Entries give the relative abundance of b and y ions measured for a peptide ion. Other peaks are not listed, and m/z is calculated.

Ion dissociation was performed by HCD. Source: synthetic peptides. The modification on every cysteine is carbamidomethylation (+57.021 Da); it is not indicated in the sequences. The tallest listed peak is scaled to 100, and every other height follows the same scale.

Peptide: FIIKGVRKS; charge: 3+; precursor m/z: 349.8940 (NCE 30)
106.050: 3.0% y1
234.145: 2.0% y2
261.160: 8.0% b2
273.672: 3.0% y5²⁺
337.719: 67.0% y6²⁺
390.246: 4.0% y3
394.261: 43.0% y7²⁺
450.803: 18.0% y8²⁺
489.314: 4.0% y4
546.336: 100.0% y5
674.431: 53.0% y6
787.515: 5.0% y7

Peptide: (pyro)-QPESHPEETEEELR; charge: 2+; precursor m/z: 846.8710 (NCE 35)
175.119: 11.0% y1
209.092: 5.0% b2
288.203: 20.0% y2
338.135: 4.0% b3
417.246: 6.0% y3
425.167: 2.0% b4
546.288: 7.0% y4
562.226: 23.0% b5
566.262: 4.0% y9²⁺
634.791: 5.0% y10²⁺
675.331: 3.0% y5
678.307: 2.0% y11²⁺
776.378: 9.0% y6
788.321: 3.0% b7
905.421: 8.0% y7
917.364: 2.0% b8
1034.464: 7.0% y8
1131.516: 100.0% y9
1147.454: 2.0% b10
1268.575: 3.0% y10
1276.496: 2.0% b11
1405.539: 3.0% b12

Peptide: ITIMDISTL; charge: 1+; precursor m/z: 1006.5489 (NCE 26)
215.139: 12.0% b2
233.150: 3.0% y2
320.182: 5.0% y3
328.223: 13.0% b3
433.266: 2.0% y4
459.264: 7.0% b4
574.291: 100.0% b5
679.333: 8.0% y6
687.375: 37.0% b6
774.407: 14.0% b7
792.417: 4.0% y7
875.454: 6.0% b8

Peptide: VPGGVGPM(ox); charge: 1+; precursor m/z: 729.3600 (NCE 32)
166.053: 43.0% y1
263.106: 100.0% y2
311.171: 49.0% b4
320.127: 94.0% y3
410.240: 28.0% b5
467.261: 23.0% b6
533.239: 24.0% y6
564.314: 27.0% b7
630.292: 42.0% y7

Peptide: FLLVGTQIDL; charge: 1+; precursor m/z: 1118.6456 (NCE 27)
247.129: 4.0% y2
261.160: 23.0% b2
360.213: 10.0% y3
374.244: 69.0% b3
473.312: 35.0% b4
488.271: 24.0% y4
530.334: 16.0% b5
589.319: 15.0% y5
631.381: 31.0% b6
646.341: 43.0% y6
745.409: 61.0% y7
759.440: 100.0% b7
858.493: 40.0% y8
872.524: 99.0% b8
971.577: 2.0% y9
987.551: 43.0% b9

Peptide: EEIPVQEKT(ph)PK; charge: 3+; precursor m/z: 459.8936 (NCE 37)
147.113: 70.0% y1
244.166: 100.0% y2
259.092: 34.0% b2
425.180: 6.0% y3
455.226: 10.0% y7²⁺
503.752: 23.0% y8²⁺
553.275: 12.0% y4
568.298: 22.0% b5
682.317: 21.0% y5
810.376: 13.0% y6
909.444: 19.0% y7

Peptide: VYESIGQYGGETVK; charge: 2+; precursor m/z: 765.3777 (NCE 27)
147.113: 16.0% y1
246.181: 4.0% y2
263.139: 40.0% b2
347.229: 7.0% y3
392.182: 13.0% b3
479.214: 15.0% b4
533.293: 4.0% y5
590.314: 17.0% y6
715.844: 5.0% y13²⁺
753.378: 21.0% y7
881.436: 10.0% y8
938.458: 100.0% y9
997.463: 4.0% b9
1051.542: 13.0% y10
1138.574: 37.0% y11
1267.616: 29.0% y12
1284.574: 47.0% b12

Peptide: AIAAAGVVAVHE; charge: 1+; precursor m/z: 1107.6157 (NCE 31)
185.128: 9.0% b2
256.166: 22.0% b3
285.119: 100.0% y2
327.203: 32.0% b4
384.188: 23.0% y3
398.240: 35.0% b5
455.225: 34.0% y4
455.261: 30.0% b6
554.330: 95.0% b7
653.398: 63.0% b8
710.383: 23.0% y7
724.435: 57.0% b9
781.420: 12.0% y8
823.504: 25.0% b10
852.457: 9.0% y9
923.495: 9.0% y10
960.562: 34.0% b11

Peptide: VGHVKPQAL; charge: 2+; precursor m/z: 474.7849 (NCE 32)
132.102: 20.0% y1
157.097: 5.0% b2
203.139: 25.0% y2
294.156: 92.0% b3
309.690: 2.0% b6²⁺
331.198: 15.0% y3
393.224: 32.0% b4
396.740: 100.0% y7²⁺
409.238: 19.0% b8²⁺
425.251: 75.0% y8²⁺
428.250: 58.0% y4
521.319: 9.0% b5
556.345: 39.0% y5
618.372: 2.0% b6
655.414: 43.0% y6
746.431: 13.0% b7
792.473: 7.0% y7
817.468: 7.0% b8
849.494: 8.0% y8

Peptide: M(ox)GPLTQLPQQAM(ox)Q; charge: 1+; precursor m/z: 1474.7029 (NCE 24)
718.319: 100.0% y6
757.391: 16.0% b7
831.403: 19.0% y7
854.444: 2.0% b8
959.461: 5.0% y8
982.503: 5.0% b9
1060.509: 6.0% y9
1110.561: 12.0% b10
1181.598: 9.0% b11
1270.646: 6.0% y11
1328.634: 6.0% b12

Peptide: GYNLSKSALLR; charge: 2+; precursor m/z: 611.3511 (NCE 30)
175.119: 19.0% y1
221.092: 23.8% b2
288.203: 4.8% y2
335.135: 57.1% b3
387.745: 9.5% y7²⁺
444.287: 9.5% y8²⁺
448.219: 9.5% b4
472.324: 9.5% y4
501.309: 47.6% y9²⁺
535.251: 4.8% b5
559.356: 57.1% y5
582.840: 9.5% y10²⁺
687.451: 38.1% y6
774.483: 100.0% y7
887.567: 28.6% y8
1001.610: 19.0% y9

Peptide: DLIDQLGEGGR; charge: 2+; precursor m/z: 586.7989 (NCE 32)
175.119: 4.0% y1
229.118: 53.0% b2
232.140: 2.0% y2
289.162: 15.0% y3
342.202: 8.0% b3
418.204: 5.0% y4
457.229: 5.0% b4
472.743: 1.0% y9²⁺
475.226: 62.0% y5
585.288: 4.0% b5
588.310: 35.0% y6
698.372: 5.0% b6
716.369: 33.0% y7
831.396: 100.0% y8
944.480: 31.0% y9

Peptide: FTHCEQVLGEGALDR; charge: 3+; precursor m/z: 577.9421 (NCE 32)
175.119: 18.0% y1
249.123: 1.0% b2
290.146: 6.0% y2
338.131: 2.0% b5²⁺
386.182: 4.0% b3
402.161: 14.0% b6²⁺
403.230: 9.0% y3
415.722: 1.0% y8²⁺
451.695: 4.0% b7²⁺
474.267: 6.0% y4
531.289: 47.0% y5
546.213: 3.0% b4
660.331: 15.0% y6
675.255: 7.0% b5
717.353: 100.0% y7
803.314: 34.0% b6
830.437: 26.0% y8
902.383: 28.0% b7
929.505: 2.0% y9
1015.467: 2.0% b8
1072.488: 2.0% b9